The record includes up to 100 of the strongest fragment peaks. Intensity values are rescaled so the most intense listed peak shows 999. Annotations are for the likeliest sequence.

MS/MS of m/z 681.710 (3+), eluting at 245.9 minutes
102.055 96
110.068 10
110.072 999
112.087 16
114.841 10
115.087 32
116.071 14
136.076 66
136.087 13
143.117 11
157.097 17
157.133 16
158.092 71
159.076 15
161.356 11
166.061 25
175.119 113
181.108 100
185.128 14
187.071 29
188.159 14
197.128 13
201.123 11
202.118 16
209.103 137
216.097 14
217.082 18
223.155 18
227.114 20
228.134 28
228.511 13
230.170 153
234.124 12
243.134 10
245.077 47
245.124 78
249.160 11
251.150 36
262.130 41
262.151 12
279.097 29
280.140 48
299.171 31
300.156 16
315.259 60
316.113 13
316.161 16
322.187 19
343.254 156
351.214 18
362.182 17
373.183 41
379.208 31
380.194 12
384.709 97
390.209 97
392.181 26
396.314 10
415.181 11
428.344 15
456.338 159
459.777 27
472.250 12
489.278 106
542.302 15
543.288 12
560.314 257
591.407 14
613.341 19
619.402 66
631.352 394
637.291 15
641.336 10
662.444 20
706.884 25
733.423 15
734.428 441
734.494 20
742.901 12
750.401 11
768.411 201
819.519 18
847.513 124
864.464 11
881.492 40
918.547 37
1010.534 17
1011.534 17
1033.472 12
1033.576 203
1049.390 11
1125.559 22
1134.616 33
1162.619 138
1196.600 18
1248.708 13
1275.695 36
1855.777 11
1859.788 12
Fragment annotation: imm(E) at 102.055, imm(H) at 110.072, imm(R-NH3) at 112.087, imm(Y) at 136.076, int. VG at 157.097, int. LA-CO at 157.133, y1-NH3 at 158.092, int. AS at 159.076, y1 at 175.119, int. HA-CO at 181.108, int. LA at 185.128, int. AD at 187.071, int. HA at 209.103, int. GAS at 216.097, int. DE-CO at 217.082, int. LH-CO at 223.155, int. AVG at 228.134, cleaved tag at 230.170, int. EL at 243.134, int. DE at 245.077, y2-NH3 at 245.124, int. LH at 251.150, y2 at 262.151, int. YD at 279.097, int. HAA at 280.140, int. AAVG at 299.171, int. DLA at 300.156, a1 at 315.259, int. ADE at 316.113, y3-NH3 at 316.161, int. LHA at 322.187, b1 at 343.254, int. ELH-H2O at 362.182, y4-NH3 at 373.183, int. HAAV at 379.208, int. ELH at 380.194, y8^2 at 384.709, y4 at 390.209, int. LYD at 392.181, int. DLAD at 415.181, a2 at 428.344, b2 at 456.338, y5-NH3 at 472.250, y5 at 489.278, y6-H2O at 542.302, y6-NH3 at 543.288, y6 at 560.314, a3 at 591.407, y7-H2O at 613.341, b3 at 619.402, y7 at 631.352, b10^2 at 706.884, b4 at 734.428, y8-H2O at 750.401, y8 at 768.411, a5 at 819.519, b5 at 847.513, y9-NH3 at 864.464, y9 at 881.492, b6 at 918.547, y10 at 1010.534, y10 M+1 at 1011.534, b7 at 1033.576, y11 at 1125.559, a8 at 1134.616, b8 at 1162.619, y12 at 1196.600, b9 at 1275.695
Sequences that fit:
1. (tmt)-LLYDLADELHAAVGASR (very high, 99%)
Chemical formula: C88[13C]4H148N23[15N]O28 | Calculated mass: 2042.0999 Da | From protein: Electron transfer flavoprotein subunit alpha, mitochondrial (ETFA, A0A5F9CIA0) | Protein positions: 233-249 | Measured neutral mass: 2042.108 Da | Residues whose order the peaks leave open: G14-A15

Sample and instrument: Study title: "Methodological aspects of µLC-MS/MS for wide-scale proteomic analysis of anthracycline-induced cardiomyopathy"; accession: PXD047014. The sample comes from Oryctolagus cuniculus. Sample conditions: strain: New Zealand White; material: left ventricular myocardium; tmt channels: daunorubicin-treated and saline control, 3 animals each. The proteins were cleaved with trypsin. Recorded with HCD fragmentation (instrument: Q Exactive).